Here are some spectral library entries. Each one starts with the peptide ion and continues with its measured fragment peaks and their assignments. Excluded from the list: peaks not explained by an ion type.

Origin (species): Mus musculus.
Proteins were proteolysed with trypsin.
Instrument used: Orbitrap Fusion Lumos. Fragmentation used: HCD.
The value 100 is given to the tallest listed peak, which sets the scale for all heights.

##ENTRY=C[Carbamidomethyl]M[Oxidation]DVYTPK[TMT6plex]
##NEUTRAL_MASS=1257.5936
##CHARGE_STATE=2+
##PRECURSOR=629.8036
Product m/z|I|Ion
133.043|7|a1
136.076|4|imm. Y
230.170|12|cleaved tag
244.075|6|b2-CH4SO
263.070|4|int. M[Oxidation]D
308.074|15|b2
359.102|11|b3-CH4SO
362.138|5|int. M[Oxidation]DV
376.276|22|y1
405.090|6|b3-H2O
423.101|35|b3
473.329|100|y2
494.174|10|a4
522.169|5|b4
556.366|4|y3-H2O
574.377|22|y3
719.429|5|y4-H2O
737.440|32|y4
836.508|7|y5
951.535|11|y6
How sure: almost certain, 99%

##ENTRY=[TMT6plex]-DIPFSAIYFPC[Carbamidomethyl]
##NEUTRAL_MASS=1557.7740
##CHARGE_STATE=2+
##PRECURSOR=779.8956
Product m/z|I|Ion
120.081|12|imm. F
136.076|21|imm. Y
179.048|40|y1
217.134|4|int. PF-CO
230.170|7|cleaved tag
245.128|4|int. PF
276.101|100|y2
345.197|31|b1
403.198|3|int. PFSA
423.170|7|y3
430.287|14|a2
458.281|46|b2
555.334|5|b3
674.407|4|a4
702.402|11|b4
771.424|17|b5-H2O
789.435|20|b5
832.476|10|a6
842.461|11|b6-H2O
860.471|53|b6
861.474|57|b6 13C
945.561|5|a7
973.556|20|b7
1136.617|4|b8
How sure: almost certain, 99%

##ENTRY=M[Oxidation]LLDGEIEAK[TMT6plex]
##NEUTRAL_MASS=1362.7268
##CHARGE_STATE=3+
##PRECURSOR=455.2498
Product m/z|I|Ion
197.129|8|b2-CH4SO
224.160|4|y2++
230.170|25|cleaved tag
233.132|31|a2
261.127|25|b2
286.140|4|int. LDG
302.099|7|int. DGE
310.213|7|b3-CH4SO
374.211|22|b3
376.276|100|y1
415.183|5|int. LDGE
430.287|8|y2-NH3
447.313|97|y2
482.261|4|b5-CH4SO
489.238|5|b4
558.345|24|y3-H2O
576.356|52|y3
611.304|8|b6-CH4SO
675.302|4|b6
How sure: almost certain, 99%